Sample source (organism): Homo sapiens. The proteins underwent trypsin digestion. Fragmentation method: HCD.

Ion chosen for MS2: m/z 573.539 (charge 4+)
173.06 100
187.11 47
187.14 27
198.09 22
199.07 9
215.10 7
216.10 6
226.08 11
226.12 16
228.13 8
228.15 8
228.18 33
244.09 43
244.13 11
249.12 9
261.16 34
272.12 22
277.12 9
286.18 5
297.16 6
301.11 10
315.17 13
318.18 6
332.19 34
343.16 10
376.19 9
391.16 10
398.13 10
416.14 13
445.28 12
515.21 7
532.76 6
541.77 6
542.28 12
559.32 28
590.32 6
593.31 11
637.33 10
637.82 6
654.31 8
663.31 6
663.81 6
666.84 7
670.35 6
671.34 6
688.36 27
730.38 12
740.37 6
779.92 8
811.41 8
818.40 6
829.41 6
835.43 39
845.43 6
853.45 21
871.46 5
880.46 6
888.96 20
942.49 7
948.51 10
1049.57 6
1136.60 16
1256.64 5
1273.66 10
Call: DGAGDVAFVK[Carboxymethyl]HSTIFENLANK [favoured]
Measured neutral mass: 2290.127 Da
Annotation:
y(2) 261.16
y(3) 332.19
y(4) 445.28
y(5) 559.32
y(6) 688.36
y(7) 835.43
y(8) 948.51
y(9) 1049.57
y(10) 1136.60
y(11) 1273.66
y(11)^2+ 637.33
y(12)^2+ 730.38
y(13)^2+ 779.92
y(14)^2+ 853.45
y(15)^2+ 888.96
b(2) 173.06
b(3) 244.09
b(4) 301.11
b(5) 416.14
b(6) 515.21
y(2)-NH3 244.13
y(3)-NH3 315.17
y(6)-H2O 670.35
y(6)-NH3 671.34
y(7)-NH3 818.40
y(11)-NH3 1256.64
y(15)-NH3^2+ 880.46
b(3)-H2O 226.08
b(5)-H2O 398.13
b(13)-H2O^2+ 663.31
b(13)-NH3^2+ 663.81
a(3) 216.10
internal DV-CO 187.11
internal DV 215.10
internal NL 228.13
internal FE-CO 249.12
internal GDV 272.12
internal FE 277.12
internal VK[Carboxymethyl] 286.18
internal VAF 318.18
internal AGDV 343.16
internal FEN 391.16